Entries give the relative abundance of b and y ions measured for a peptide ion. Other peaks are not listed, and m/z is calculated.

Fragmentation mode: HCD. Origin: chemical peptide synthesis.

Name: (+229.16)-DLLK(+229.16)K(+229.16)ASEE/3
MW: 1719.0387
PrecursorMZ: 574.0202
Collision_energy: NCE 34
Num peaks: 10
148.06 4 y1
345.20 100 b1
458.28 26 b2
464.82 21 b4^2+
571.37 19 b3
575.35 21 y6^2+
631.89 23 y7^2+
688.43 80 y8^2+
792.43 16 y5
1149.69 1 y6

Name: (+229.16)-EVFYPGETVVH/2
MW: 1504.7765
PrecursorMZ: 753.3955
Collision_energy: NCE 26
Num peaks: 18
156.08 100 y1
255.15 47 y2
354.21 5 y3
359.21 6 b1
455.26 7 y4
458.28 9 b2
605.35 18 b3
738.38 16 y7
768.41 98 b4
865.47 1 b5
901.44 4 y8
922.49 7 b6
1048.51 3 y9
1051.53 24 b7
1147.58 3 y10
1152.58 38 b8
1251.65 56 b9
1350.71 89 b10

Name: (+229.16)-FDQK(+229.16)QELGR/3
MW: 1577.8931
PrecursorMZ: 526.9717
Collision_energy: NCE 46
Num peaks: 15
175.12 79 y1
232.14 23 y2
345.22 58 y3
377.24 25 b1
474.27 16 y4
480.30 5 y6^2+
489.29 38 b4^2+
492.27 100 b2
544.32 23 y7^2+
553.32 21 b5^2+
601.84 6 y8^2+
602.33 19 y5
617.85 17 b6^2+
620.32 26 b3
1202.67 2 y8

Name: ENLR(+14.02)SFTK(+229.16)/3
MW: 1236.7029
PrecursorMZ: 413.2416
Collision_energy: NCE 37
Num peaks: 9
239.17 2 y2^2+
244.09 3 b2
376.28 95 y1
441.27 19 y5^2+
477.32 100 y2
497.82 28 y6^2+
554.84 15 y7^2+
624.39 6 y3
711.42 11 y4

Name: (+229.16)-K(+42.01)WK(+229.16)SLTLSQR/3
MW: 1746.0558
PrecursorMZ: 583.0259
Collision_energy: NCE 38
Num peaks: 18
175.12 100 y1
303.18 6 y2
390.21 16 y3
400.28 73 b1
472.31 21 b3^2+
503.29 14 y4
515.83 30 b4^2+
572.37 47 b5^2+
581.36 24 y8^2+
586.36 15 b2
604.34 27 y5
622.89 79 b6^2+
674.40 67 y9^2+
679.43 49 b7^2+
717.43 15 y6
722.95 37 b8^2+
786.98 36 b9^2+
804.46 26 y7

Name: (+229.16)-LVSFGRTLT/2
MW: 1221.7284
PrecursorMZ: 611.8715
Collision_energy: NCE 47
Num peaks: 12
120.07 6 y1
233.15 9 y2
343.25 86 b1
442.32 67 b2
445.28 19 b6^2+
529.35 100 b3
547.32 12 y5
676.42 31 b4
694.39 9 y6
733.44 43 b5
781.42 16 y7
880.49 19 y8

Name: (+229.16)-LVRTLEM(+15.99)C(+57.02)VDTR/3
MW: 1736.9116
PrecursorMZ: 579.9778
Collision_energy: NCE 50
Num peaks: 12
175.12 36 y1
276.17 100 y2
299.72 5 b3^2+
343.25 22 b1
350.24 2 b4^2+
391.19 2 y3
406.78 3 b5^2+
442.32 13 b2
471.30 9 b6^2+
490.26 2 y4
650.29 3 y5
941.60 2 b6

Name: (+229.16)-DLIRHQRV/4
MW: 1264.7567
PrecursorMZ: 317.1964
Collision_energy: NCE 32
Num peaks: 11
118.09 1 y1
270.16 5 y4^2+
274.19 7 y2
345.20 100 b1
348.21 18 y5^2+
364.24 7 b4^2+
402.25 15 y3
404.75 25 y6^2+
458.28 23 b2
539.30 9 y4
571.37 2 b3

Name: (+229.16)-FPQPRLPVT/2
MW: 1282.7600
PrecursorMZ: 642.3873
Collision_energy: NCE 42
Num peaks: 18
120.07 2 y1
219.13 2 y2
316.19 13 y3
377.24 64 b1
428.26 41 b5^2+
429.27 4 y4
454.27 1 y8^2+
474.29 7 b2
484.80 3 b6^2+
533.32 6 b7^2+
582.86 4 b8^2+
602.35 84 b3
682.42 27 y6
699.40 4 b4
810.48 12 y7
855.50 2 b5
907.54 100 y8
1065.64 9 b7

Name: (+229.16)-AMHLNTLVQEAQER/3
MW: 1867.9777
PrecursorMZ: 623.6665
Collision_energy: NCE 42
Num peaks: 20
175.12 28 y1
285.16 71 b3^2+
301.21 33 b1
304.16 6 y2
341.70 22 b4^2+
398.72 55 b5^2+
432.25 100 b2
449.24 13 b6^2+
503.26 25 y4
505.79 1 b7^2+
569.31 85 b3
632.30 13 y5
682.39 9 b4
760.36 22 y6
796.43 3 b5
859.43 23 y7
897.48 1 b6
972.51 7 y8
1073.56 4 y9
1187.60 3 y10

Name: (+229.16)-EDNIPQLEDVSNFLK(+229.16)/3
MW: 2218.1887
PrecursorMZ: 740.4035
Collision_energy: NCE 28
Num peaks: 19
376.28 33 y1
474.24 2 b2
489.36 46 y2
588.28 8 b3
636.43 17 y3
701.37 100 b4
750.47 17 y4
759.92 6 y11^2+
837.50 37 y5
926.48 20 b6
936.57 4 y6
1039.56 7 b7
1051.60 7 y7
1168.60 5 b8
1180.64 3 y8
1283.63 8 b9
1293.73 1 y9
1382.70 3 b10
1469.73 1 b11

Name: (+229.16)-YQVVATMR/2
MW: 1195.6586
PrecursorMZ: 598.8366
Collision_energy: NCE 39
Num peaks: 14
175.12 76 y1
306.16 9 y2
393.23 30 b1
407.21 7 y3
478.24 12 y4
521.29 80 b2
577.31 25 y5
620.36 100 b3
676.38 15 y6
719.43 45 b4
790.47 33 b5
804.44 28 y7
891.51 23 b6
1022.55 8 b7

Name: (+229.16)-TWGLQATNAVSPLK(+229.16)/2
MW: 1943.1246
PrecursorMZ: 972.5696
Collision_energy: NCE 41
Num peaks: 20
331.22 75 b1
376.28 99 y1
517.30 31 b2
574.32 87 b3
586.41 100 y3
673.44 68 y4
687.40 57 b4
772.51 13 y5
815.46 65 b5
843.55 9 y6
886.50 26 b6
957.59 8 y7
987.55 13 b7
1058.64 5 y8
1101.59 30 b8
1129.68 5 y9
1172.63 18 b9
1271.69 5 b10
1358.73 4 b11
1427.84 2 y12